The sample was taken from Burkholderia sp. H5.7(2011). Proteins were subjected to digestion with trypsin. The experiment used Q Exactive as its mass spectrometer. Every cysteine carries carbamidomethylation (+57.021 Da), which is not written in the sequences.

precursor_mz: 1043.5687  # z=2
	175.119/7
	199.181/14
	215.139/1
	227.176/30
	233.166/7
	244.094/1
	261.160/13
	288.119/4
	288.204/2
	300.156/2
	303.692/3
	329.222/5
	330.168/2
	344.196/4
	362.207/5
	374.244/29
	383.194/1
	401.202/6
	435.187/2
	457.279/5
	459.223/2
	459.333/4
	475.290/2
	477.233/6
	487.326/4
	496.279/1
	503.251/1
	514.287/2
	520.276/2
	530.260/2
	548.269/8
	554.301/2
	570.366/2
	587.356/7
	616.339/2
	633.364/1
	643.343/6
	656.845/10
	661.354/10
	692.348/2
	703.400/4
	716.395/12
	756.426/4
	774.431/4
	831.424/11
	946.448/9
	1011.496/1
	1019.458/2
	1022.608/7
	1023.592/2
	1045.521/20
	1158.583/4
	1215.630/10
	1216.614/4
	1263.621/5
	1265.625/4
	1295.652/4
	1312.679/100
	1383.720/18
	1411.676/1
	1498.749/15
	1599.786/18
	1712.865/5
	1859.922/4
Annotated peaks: 175.119 y1 +R | 587.356 y5 | 716.395 y6 +E | 831.424 y7 +D | 946.448 y8 +D | 1045.521 y9 +V | 1158.583 y10 +I | 1215.630 y11 +G | 1312.679 y12 +P | 656.845 y12++ | 1498.749 y14 +EG | 1599.786 y15 +T | 1712.865 y16 +L | 1859.922 y17 +F | 227.176 b2 +II | 374.244 b3 +F | 487.326 b4 +L | 774.431 b7 +TEG | 1295.652 y12-NH3 | 570.366 b5-H2O | 756.426 b7-H2O | 1023.592 b10-H2O | 199.181 a2 | 459.333 a4 | 215.139 LT internal | 233.166 IF-CO internal | 261.160 IF internal | 288.119 TEG internal | 344.196 FLT-H2O internal | 362.207 FLT internal | 401.202 LTEG internal | 475.290 IFLT internal
Suggested sequence: IIFLTEGPGIVDDEGE[+14.0157]LVR
Match probability: 80%